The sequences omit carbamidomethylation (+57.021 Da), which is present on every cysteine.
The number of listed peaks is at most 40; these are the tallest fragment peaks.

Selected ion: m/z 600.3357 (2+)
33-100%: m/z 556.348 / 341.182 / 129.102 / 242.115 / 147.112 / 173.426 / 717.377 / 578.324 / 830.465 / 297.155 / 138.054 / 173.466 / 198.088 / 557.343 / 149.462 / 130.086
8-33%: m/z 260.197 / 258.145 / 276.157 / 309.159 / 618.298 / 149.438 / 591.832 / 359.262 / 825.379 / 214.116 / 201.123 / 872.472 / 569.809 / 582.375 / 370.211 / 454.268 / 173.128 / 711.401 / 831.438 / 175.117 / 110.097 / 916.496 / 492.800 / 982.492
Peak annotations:
mz,ion
147.112,y(1)
276.157,y(2)
618.298,y(5)
717.377,y(6)
830.465,y(7)
242.115,b(2)
370.211,b(3)
711.401,b(6)
129.102,y(1)-H2O
130.086,y(1)-NH3
258.145,y(2)-H2O
214.116,a(2)
591.832,p-NH3²⁺
ID: (+26)-TNKIVENVEK (0.85) or something else (0.15)
Calculated mass: 1198.6558 Da
Precursor mass error: +0.9 ppm
Intensity explained: 38%
From protein: Histidine ammonia-lyase 1 (hutH1, Q8RFC2)
Taxon: Fusobacterium nucleatum
Residues whose order the peaks leave open: T1-N2, N7-V8

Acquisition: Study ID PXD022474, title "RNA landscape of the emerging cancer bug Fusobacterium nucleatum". Species of origin: Fusobacterium nucleatum subsp. nucleatum ATCC 23726. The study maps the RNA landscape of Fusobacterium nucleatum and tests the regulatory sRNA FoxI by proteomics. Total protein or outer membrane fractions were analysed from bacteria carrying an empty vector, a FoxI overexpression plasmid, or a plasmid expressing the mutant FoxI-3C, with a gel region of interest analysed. Proteins were subjected to digestion with trypsin. Measured on Orbitrap Fusion (HCD).